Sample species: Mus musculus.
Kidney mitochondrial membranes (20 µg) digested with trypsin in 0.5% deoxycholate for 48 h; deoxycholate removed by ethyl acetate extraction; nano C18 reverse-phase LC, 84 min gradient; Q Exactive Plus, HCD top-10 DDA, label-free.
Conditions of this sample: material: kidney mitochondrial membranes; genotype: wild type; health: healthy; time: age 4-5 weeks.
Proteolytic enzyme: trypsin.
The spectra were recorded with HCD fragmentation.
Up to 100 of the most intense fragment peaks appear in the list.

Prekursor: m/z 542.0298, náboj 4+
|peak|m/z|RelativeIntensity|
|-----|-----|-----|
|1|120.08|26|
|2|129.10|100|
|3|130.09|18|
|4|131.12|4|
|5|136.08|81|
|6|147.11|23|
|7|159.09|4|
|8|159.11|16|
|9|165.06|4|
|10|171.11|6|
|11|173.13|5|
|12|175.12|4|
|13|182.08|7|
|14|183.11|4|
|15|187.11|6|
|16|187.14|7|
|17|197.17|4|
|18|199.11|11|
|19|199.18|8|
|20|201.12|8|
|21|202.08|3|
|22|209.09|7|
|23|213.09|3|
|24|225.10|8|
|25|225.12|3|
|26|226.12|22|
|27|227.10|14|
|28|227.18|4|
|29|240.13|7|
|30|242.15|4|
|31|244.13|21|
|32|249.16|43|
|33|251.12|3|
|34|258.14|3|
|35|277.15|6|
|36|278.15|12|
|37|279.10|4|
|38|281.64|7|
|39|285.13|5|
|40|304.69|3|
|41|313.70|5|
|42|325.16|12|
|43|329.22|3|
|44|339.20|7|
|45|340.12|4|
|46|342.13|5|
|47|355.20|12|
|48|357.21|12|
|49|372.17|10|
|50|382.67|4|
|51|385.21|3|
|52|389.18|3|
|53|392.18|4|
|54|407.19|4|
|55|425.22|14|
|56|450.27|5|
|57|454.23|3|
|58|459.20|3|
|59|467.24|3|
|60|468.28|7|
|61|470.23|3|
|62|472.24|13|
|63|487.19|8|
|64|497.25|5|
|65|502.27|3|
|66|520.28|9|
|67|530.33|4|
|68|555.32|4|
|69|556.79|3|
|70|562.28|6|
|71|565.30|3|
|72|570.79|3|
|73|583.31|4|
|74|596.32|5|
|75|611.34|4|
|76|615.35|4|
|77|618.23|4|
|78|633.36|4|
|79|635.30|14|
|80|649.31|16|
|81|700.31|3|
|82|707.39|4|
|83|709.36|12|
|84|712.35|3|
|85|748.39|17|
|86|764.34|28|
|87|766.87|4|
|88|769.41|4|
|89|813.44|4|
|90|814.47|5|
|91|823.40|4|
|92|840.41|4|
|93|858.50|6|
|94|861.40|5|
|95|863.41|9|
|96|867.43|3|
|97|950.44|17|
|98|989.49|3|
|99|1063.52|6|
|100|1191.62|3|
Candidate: LYDKIDPEKLSVN[+0.9840]SHFMK
Match confidence: 0.99
PTMs: deamidation on N13; Elemental formula: C98H153N23O30S; Monoisotopic mass: 2164.0874 Da; Error: +1.2 ppm; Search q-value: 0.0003; Protein: Acyl carrier protein, mitochondrial (Ndufab1, Q9CR21); Protein's organism: Mus musculus; Measured neutral mass: 2164.090 Da; Order not shown by the fragments: L1-Y2, P7-E8
Annotation: imm. F (120.08), y1-H2O (129.10), y1-NH3 (130.09), imm. Y (136.08), y1 (147.11), internal SV-CO (159.11), internal LS-CO (173.13), internal LS-H2O (183.11), internal SV (187.11), internal PE-CO (199.11), internal LS (201.12), internal PE-H2O (209.09), internal DP (213.09), internal SH (225.10), internal PE (227.10), internal EK-H2O (240.13), internal DK (244.13), a2 (249.16), internal EK (258.14), b2 (277.15), y2 (278.15), internal YD (279.10), y4^2 (281.64), internal HF (285.13), y5^2 (325.16), internal KLS (329.22), internal N[+0.9840]SH (340.12), internal DPE (342.13), internal PEK (355.20), internal DKI (357.21), internal SHF (372.17), y6^2 (382.67), b3 (392.18), internal YDK (407.19), y3 (425.22), internal PEKL (468.28), internal DPEK (470.23), internal DKID (472.24), internal N[+0.9840]SHF (487.19), b4-H2O (502.27), b4 (520.28), internal PEKLS (555.32), y4 (562.28), y10^2 (596.32), b5-H2O (615.35), b5 (633.36), y5 (649.31), y12^2 (709.36), b6 (748.39), y6 (764.34), y13^2 (766.87), y7 (863.41), y8 (950.44), y9 (1063.52), y10 (1191.62)